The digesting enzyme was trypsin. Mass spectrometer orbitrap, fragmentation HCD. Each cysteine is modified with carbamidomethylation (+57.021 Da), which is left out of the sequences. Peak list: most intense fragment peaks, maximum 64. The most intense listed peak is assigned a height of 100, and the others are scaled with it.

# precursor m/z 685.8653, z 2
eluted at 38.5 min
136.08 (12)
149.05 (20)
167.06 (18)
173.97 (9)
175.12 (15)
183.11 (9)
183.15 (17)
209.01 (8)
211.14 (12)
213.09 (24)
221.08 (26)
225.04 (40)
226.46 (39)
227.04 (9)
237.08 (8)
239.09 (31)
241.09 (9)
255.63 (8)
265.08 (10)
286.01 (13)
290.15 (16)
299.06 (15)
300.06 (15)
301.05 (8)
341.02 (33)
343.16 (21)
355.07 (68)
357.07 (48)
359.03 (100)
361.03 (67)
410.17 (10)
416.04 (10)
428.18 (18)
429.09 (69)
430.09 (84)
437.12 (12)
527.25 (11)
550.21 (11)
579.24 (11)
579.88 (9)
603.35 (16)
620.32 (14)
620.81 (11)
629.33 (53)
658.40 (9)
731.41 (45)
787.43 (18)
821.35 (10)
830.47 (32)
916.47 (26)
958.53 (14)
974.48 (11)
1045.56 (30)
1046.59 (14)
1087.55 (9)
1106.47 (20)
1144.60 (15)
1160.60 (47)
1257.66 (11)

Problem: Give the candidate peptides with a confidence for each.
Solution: LPDSQVQDILSR 99%

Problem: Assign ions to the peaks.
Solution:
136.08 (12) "?"
149.05 (20) "?"
167.06 (18) "?"
173.97 (9) "?"
175.12 (15) "y1"
183.11 (9) "?"
183.15 (17) "a2"
209.01 (8) "?"
211.14 (12) "b2"
213.09 (24) "?"
221.08 (26) "?"
225.04 (40) "?"
226.46 (39) "?"
227.04 (9) "?"
237.08 (8) "?"
239.09 (31) "?"
241.09 (9) "?"
255.63 (8) "?"
265.08 (10) "?"
286.01 (13) "?"
290.15 (16) "?"
299.06 (15) "?"
300.06 (15) "?"
301.05 (8) "?"
341.02 (33) "?"
343.16 (21) "internal-VQD"
355.07 (68) "?"
357.07 (48) "?"
359.03 (100) "?"
361.03 (67) "?"
410.17 (10) "?"
416.04 (10) "?"
428.18 (18) "internal-PDSQ"
429.09 (69) "?"
430.09 (84) "?"
437.12 (12) "?"
527.25 (11) "internal-PDSQV"
550.21 (11) "?"
579.24 (11) "?"
579.88 (9) "?"
603.35 (16) "y5"
620.32 (14) "y11-H2O^2"
620.81 (11) "y11-NH3^2"
629.33 (53) "y11^2"
658.40 (9) "?"
731.41 (45) "y6"
787.43 (18) "?"
821.35 (10) "?"
830.47 (32) "y7"
916.47 (26) "?"
958.53 (14) "y8"
974.48 (11) "?"
1045.56 (30) "y9"
1046.59 (14) "?"
1087.55 (9) "?"
1106.47 (20) "?"
1144.60 (15) "?"
1160.60 (47) "y10"
1257.66 (11) "y11"

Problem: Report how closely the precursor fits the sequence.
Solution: Calculation gives m/z 685.8673, hence an error of -3.0 ppm.

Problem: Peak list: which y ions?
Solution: y1, y5, y6, y7, y8, y9, y10 and y11.

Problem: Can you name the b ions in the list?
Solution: b2.